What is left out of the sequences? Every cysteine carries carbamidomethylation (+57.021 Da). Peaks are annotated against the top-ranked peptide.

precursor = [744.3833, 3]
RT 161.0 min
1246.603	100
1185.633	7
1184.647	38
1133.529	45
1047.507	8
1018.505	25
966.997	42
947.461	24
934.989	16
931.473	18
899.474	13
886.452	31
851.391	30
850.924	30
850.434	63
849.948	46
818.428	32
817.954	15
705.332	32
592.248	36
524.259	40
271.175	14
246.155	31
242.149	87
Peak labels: {"y2 +AR": 246.155, "y7": 851.391, "y9 +PV": 1047.507, "y9(2+)": 524.259, "y15(2+)": 849.948, "y16(2+) +Y": 931.473, "y17(2+) +A": 966.997, "b12": 1184.647, "y16-CH4SO(2+)": 899.474, "y17-CH4SO(2+)": 934.989, "int AGL": 242.149}
Ranked matches:
1) GAGLAYPIRDGIPVM[Oxidation]LESEAR: 0.90
Formula: C97H159N27O31S | Calculated mass: 2230.1416 Da | Precursor mass error: -6.1 ppm | Matched intensity: 45% | Cleavages seen: 6 of 20 | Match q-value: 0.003 | Protein match: UPF0434 protein PP_1901 (PP_1901, Q88LM8) | Position in protein: 31-51 | Species: Pseudomonas putida | Precursor neutral mass: 2230.128 Da | Stretches of unproven order: G1-L4, P7-I12, P13-V14, M15-E19, A20-R21

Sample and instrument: The sample was sourced from Pseudomonas putida KT2440. Experimental condition: strain: PaW85 (KT2440 isogenic); material: whole cells; genotype: wild type; medium: M9 glucose + casamino acids; time: mid-log phase. The proteins were cleaved with trypsin. The experiment used LTQ Orbitrap XL as its mass spectrometer.